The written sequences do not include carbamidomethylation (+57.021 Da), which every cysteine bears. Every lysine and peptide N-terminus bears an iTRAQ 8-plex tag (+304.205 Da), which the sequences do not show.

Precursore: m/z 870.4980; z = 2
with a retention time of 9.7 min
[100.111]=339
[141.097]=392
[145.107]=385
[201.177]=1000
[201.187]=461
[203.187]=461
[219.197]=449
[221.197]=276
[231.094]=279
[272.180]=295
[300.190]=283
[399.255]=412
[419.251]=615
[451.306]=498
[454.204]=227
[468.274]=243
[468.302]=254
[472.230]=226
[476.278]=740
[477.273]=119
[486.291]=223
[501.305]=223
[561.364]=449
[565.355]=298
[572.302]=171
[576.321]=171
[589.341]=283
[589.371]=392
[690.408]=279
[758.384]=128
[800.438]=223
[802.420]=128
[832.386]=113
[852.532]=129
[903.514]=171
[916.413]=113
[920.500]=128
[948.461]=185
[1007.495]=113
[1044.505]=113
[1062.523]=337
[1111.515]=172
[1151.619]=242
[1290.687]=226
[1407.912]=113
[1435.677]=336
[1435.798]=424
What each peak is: 565.355 (y_2) | 1151.619 (y_7) | 576.321 (y_7++) | 419.251 (b_1) | 476.278 (b_2) | 589.371 (b_3) | 690.408 (b_4) | 1062.523 (b_7) | 903.514 (y_5-H2O) | 802.420 (b_5-NH3) | 561.364 (a_3)
ID: NGITEENLNK (confidence 99%)
PTMs: only the fixed ones | Calculated monoisotopic mass: 1738.9675 Da | Intensity explained: 28% | Cleavages seen: 6 of 9 | Protein: Syntaxin-binding protein 1 (Stxbp1, P61765) | Observed mass: 1738.981 Da

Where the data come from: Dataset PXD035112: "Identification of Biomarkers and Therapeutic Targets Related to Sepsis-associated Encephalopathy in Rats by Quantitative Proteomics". Organism(s): Rattus norvegicus. The protein sample was treated with trypsin for digestion. Acquired on TripleTOF 5600.